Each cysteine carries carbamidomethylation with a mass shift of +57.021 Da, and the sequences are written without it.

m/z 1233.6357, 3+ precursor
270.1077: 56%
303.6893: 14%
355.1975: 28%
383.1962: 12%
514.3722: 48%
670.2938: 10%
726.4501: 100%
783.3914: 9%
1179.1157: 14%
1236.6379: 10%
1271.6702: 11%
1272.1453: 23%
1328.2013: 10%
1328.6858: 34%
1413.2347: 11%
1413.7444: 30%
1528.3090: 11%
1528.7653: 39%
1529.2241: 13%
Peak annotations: y4 = 514.37 | y6 = 726.45 | y21²⁺ = 1271.67 | y22²⁺ = 1328.20 | y24²⁺ = 1413.23 | y26²⁺ = 1528.31 | int PGD = 270.11 | int PGDI = 383.20 | y24²⁺ iso1 = 1413.74
Candidate: FNPGDITEGLIADYLMTSNLPYLYRDPDLIIR [0.60]
Neutral mass: 3697.885 Da

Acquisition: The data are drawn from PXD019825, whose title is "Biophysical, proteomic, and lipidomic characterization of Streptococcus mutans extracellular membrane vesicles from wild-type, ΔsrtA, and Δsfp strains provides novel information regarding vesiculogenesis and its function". Species sampled: Streptococcus mutans serotype C. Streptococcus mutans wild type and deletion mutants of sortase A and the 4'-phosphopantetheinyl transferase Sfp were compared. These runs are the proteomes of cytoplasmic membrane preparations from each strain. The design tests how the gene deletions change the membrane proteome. Sample conditions: material: cytoplasmic membrane; medium: Terleckyj defined medium; genotype: sfp deletion. Proteolytic enzyme: trypsin. Note that the instrument was Q Exactive HF.